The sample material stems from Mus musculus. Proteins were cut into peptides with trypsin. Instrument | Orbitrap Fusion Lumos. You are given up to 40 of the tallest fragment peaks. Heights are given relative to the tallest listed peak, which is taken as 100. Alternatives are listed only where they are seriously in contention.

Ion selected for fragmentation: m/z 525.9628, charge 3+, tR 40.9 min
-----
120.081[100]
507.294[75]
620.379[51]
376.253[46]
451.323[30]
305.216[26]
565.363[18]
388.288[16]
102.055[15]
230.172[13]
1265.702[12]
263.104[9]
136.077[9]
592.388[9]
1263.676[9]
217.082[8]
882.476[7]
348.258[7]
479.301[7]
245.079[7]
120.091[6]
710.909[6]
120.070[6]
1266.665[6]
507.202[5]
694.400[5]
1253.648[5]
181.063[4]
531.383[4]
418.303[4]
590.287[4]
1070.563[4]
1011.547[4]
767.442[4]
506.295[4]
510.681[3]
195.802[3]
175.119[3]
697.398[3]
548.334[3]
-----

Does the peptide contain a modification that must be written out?
Yes: a TMTpro tag on the N-terminus and a TMTpro tag on K8.

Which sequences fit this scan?
- [TMTpro]-AMLFDENK[TMTpro] (99%)

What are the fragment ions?
102.055 imm. E; 120.081 imm. F; 217.082 int. DE-CO; 245.079 int. DE; 263.104 int. FD; 305.216 cleaved tag; 348.258 a1; 376.253 b1; 451.323 y1; 479.301 a2; 507.294 b2; 548.334 y2-NH3; 565.363 y2; 592.388 a3; 620.379 b3; 694.400 y3; 767.442 b4; 882.476 b5

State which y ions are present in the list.
y1, y2 and y3.

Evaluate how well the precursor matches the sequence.
Calculation gives m/z 525.9614, hence an error of +2.7 ppm.

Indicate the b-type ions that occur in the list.
b1, b2, b3, b4 and b5.